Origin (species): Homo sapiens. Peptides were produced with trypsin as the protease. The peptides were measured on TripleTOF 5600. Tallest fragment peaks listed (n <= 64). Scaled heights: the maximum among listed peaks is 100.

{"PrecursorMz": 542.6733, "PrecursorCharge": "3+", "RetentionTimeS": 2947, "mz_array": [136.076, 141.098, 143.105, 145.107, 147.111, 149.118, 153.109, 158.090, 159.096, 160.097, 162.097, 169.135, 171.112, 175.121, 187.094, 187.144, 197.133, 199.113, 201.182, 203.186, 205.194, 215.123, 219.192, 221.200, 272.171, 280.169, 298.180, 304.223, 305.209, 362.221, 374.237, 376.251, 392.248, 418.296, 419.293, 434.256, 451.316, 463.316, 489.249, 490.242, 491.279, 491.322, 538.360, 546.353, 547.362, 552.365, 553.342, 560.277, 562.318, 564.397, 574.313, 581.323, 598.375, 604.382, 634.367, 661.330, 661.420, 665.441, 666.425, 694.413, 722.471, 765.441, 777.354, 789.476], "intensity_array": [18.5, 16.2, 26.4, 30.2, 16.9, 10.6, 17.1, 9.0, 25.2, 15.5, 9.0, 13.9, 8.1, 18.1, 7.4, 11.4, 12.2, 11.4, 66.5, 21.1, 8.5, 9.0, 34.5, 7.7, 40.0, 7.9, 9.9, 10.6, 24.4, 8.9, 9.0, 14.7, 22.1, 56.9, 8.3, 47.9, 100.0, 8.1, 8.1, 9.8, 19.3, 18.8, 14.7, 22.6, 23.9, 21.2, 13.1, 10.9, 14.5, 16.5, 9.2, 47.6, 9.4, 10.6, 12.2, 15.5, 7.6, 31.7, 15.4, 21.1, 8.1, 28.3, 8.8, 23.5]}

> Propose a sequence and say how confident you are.
(itraq8)-EFIAPVTLK(itraq8) - secure

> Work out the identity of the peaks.
434.256,b1
451.316,y1
564.397,y2
581.323,b2
665.441,y3
666.425,a3
694.413,b3
765.441,b4